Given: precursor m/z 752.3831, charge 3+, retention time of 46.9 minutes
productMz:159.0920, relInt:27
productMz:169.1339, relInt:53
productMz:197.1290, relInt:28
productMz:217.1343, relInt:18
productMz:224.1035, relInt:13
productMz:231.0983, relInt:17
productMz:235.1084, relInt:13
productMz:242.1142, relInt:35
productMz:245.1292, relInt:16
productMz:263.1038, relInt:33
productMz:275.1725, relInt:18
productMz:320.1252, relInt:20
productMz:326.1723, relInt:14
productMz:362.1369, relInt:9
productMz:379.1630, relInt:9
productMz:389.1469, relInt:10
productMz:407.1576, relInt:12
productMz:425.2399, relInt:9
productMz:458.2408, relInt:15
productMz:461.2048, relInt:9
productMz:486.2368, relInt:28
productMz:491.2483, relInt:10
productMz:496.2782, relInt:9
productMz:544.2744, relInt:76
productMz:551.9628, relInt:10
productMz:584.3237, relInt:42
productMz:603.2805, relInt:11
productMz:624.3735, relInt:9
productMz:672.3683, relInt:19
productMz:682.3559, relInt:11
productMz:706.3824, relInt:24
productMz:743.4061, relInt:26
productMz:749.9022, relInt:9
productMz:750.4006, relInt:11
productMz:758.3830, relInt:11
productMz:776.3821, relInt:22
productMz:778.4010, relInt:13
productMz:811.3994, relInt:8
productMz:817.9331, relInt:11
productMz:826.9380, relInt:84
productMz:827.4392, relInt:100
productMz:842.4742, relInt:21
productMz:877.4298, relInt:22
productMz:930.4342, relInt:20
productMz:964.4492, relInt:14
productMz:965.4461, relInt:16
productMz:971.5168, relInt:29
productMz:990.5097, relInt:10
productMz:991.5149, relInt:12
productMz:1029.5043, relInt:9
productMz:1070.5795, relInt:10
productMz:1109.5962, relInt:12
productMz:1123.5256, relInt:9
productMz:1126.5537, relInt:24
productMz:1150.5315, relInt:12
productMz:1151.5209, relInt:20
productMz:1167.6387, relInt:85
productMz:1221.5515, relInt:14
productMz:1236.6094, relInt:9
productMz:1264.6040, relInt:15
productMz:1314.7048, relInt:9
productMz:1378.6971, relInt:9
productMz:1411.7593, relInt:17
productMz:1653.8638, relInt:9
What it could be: {"FDGSPVPGSPFPVEVAKPGDAGK": 0.99}
Mods: none
Formula: C103H155N25O32
Calculated mass: 2254.1270 Da
Precursor error: +0.2 ppm
Order not fixed by the main ion series: F1-D2, P5-V6, P7-G8, P18-D20, A21-K23
Annotation: int. PV-CO = 169.1339, int. PV = 197.1290, int. PF-CO = 217.1343, int. GSP-H2O = 224.1035, a2+ = 235.1084, int. GSP = 242.1142, int. PF = 245.1292, b2+ = 263.1038, y3+ = 275.1725, b3+ = 320.1252, int. PVE = 326.1723, a4+ = 379.1630, b4-H2O+ = 389.1469, b4+ = 407.1576, int. PVEV = 425.2399, int. PGSPF = 486.2368, int. PVEVA = 496.2782, y6+ = 544.2744, y12++ = 584.3237, b6+ = 603.2805, int. PVEVAK = 624.3735, y7+ = 672.3683, y14++ = 706.3824, y8+ = 743.4061, y15++ = 749.9022, y15++ M+1 = 750.4006, y17-H2O++ = 817.9331, y17++ = 826.9380, y17++ M+1 = 827.4392, y9+ = 842.4742, y10+ = 971.5168, y11+ = 1070.5795, y12+ = 1167.6387, y13+ = 1314.7048, y14+ = 1411.7593

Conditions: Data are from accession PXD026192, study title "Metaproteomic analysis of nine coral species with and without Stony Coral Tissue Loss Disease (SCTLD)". Sample conditions: organism: Pseudodiploria clivosa; material: coral nubbin (tissue with skeleton). Proteins were subjected to digestion with trypsin. The spectra were recorded on Orbitrap Fusion Lumos.